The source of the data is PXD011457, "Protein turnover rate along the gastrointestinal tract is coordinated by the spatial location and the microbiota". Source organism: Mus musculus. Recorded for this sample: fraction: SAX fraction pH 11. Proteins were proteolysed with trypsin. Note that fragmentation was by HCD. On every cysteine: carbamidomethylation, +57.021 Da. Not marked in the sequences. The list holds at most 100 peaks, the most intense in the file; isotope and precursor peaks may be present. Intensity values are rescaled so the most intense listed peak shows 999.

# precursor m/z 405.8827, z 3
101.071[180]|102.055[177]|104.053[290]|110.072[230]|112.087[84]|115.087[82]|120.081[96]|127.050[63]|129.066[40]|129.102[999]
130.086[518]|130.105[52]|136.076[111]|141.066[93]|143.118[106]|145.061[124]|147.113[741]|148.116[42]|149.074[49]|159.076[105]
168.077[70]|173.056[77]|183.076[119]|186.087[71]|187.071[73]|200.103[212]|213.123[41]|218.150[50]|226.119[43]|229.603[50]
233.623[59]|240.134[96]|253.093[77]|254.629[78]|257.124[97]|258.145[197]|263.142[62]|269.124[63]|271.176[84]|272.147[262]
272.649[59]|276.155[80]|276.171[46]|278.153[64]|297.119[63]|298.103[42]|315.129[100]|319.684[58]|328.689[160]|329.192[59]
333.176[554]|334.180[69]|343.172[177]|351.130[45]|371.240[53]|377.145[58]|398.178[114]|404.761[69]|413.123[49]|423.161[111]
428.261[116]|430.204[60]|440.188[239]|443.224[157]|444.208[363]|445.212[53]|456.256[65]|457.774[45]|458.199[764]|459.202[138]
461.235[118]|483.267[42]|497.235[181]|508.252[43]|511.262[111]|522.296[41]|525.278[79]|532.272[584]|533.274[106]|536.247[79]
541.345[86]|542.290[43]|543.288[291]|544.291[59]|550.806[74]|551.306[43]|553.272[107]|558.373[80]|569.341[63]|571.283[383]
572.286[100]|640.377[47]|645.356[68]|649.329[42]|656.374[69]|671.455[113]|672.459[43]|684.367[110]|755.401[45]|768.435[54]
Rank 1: DGERIIAQGEK
Confidence: 99%
Also possible: none found
Mods: none; Chemical formula: C50H86N16O19; Calculated monoisotopic mass: 1214.6255 Da; Intensity explained: 67%; From protein: cAMP-dependent protein kinase type II-alpha regulatory subunit (Prkar2a, P12367); Location: 281-291; Protein's organism: Mus musculus; Precursor neutral mass: 1214.626 Da; Order taken from the database: none
Fragment ions:
| m/z | ion |
|---|---|
| 101.07 | immonium Q |
| 102.06 | immonium E |
| 112.09 | immonium R-NH3 |
| 129.10 | y1-H2O+ |
| 130.09 | y1-NH3+ |
| 130.11 | y1-H2O+ iso1 |
| 145.06 | a2+ |
| 147.11 | y1+ |
| 148.12 | y1+ iso1 |
| 159.08 | int GE-CO |
| 173.06 | b2+ |
| 186.09 | int QG |
| 187.07 | int GE |
| 200.10 | int AQ |
| 229.60 | b4++ |
| 257.12 | int AQG |
| 258.15 | y2-H2O+ |
| 276.16 | y2+ |
| 297.12 | int QGE-H2O |
| 315.13 | int QGE |
| 333.18 | y3+ |
| 334.18 | y3+ iso1 |
| 343.17 | int GER |
| 430.20 | a4+ |
| 440.19 | b4-H2O+ |
| 443.22 | y4-H2O+ |
| 444.21 | y4-NH3+ |
| 445.21 | y4-NH3+ iso1 |
| 456.26 | int GERI |
| 457.77 | y8++ |
| 458.20 | b4+ |
| 459.20 | b4+ iso1 |
| 461.24 | y4+ |
| 522.30 | y9++ |
| 532.27 | y5+ |
| 533.27 | y5+ iso1 |
| 542.29 | y10-NH3++ |
| 543.29 | a5+ |
| 544.29 | a5+ iso1 |
| 550.81 | y10++ |
| 551.31 | y10++ iso1 |
| 553.27 | b5-H2O+ |
| 571.28 | b5+ |
| 572.29 | b5+ iso1 |
| 645.36 | y6+ |
| 656.37 | a6+ |
| 684.37 | b6+ |
| 755.40 | b7+ |